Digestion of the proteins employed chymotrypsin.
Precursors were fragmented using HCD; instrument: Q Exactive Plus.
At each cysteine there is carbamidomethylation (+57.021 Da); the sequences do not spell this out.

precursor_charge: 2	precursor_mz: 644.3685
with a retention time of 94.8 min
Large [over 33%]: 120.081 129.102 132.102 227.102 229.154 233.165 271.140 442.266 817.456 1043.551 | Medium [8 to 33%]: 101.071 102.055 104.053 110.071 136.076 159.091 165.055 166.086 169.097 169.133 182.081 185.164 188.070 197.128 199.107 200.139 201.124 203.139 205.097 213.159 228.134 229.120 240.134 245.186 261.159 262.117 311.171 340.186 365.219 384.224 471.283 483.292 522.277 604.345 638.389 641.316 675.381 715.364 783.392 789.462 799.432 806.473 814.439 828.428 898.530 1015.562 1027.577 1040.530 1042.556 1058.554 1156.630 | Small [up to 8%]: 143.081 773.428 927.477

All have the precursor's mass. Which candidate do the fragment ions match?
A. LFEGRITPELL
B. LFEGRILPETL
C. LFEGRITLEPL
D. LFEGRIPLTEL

A: LFEGRITPELL. The number of matched b and y ions is 10 for A, 5 for B, 8 for C and 5 for D.

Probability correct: 99%
Matched peaks:
1043.551: b9
120.081: Imm-F
233.165: a2
132.102: y1
817.456: b7
1027.577: y9
245.186: y2
340.186: int(PEL)
471.283: y4
1156.630: b10
261.159: b2
1015.562: a9
522.277: b9++
102.055: Imm-E
789.462: a7
898.530: y8